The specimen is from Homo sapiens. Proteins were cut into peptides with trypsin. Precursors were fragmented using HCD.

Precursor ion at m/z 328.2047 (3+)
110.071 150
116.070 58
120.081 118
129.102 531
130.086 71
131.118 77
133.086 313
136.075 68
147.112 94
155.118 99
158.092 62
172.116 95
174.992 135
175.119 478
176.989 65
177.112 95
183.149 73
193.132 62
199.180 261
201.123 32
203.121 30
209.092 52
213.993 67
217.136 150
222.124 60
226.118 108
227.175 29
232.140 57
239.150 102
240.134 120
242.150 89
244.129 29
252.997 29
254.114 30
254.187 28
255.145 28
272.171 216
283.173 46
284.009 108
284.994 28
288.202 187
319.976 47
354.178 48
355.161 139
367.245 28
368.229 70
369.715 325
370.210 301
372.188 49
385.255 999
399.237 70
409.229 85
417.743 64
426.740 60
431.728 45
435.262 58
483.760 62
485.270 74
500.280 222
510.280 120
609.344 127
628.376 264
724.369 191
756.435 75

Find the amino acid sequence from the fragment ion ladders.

Precursor at m/z 328.2047 and 3+, hence neutral mass 981.592 Da.

In the y series, reading runs from the C-terminus and begins at water plus a proton (19.018):
y1 175.119: +156.101 = R
y2 288.202: +113.083 = L/I
y3 385.255: +97.053 = P
y4 500.280: +115.025 = D
y5 628.376: +128.096 = K
y6 756.435: +128.059 = Q
Spacing between the final y ion and MH+: 226.16 = tentatively L/I + L/I

From these steps alone: [gap 226.16]QKDPLR. Mass does not tell L from I, so L stands for either.

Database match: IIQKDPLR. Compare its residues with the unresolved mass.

226.16 Da is II, whose residues add up to 226.168.
The whole peptide comes to 981.597 Da, against 981.592 measured.

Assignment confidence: 99%
Fragment annotation: 158.092 [y1-NH3], 175.119 [y1], 193.132 [y3²⁺], 199.180 [a2], 227.175 [b2], 242.150 [int IQ], 244.129 [int KD], 288.202 [y2], 367.245 [y3-H2O], 368.229 [y3-NH3], 369.715 [y6-H2O²⁺], 370.210 [y6-NH3²⁺], 372.188 [int QKD], 385.255 [y3], 435.262 [y7²⁺], 485.270 [int IQKD], 500.280 [y4], 628.376 [y5], 756.435 [y6]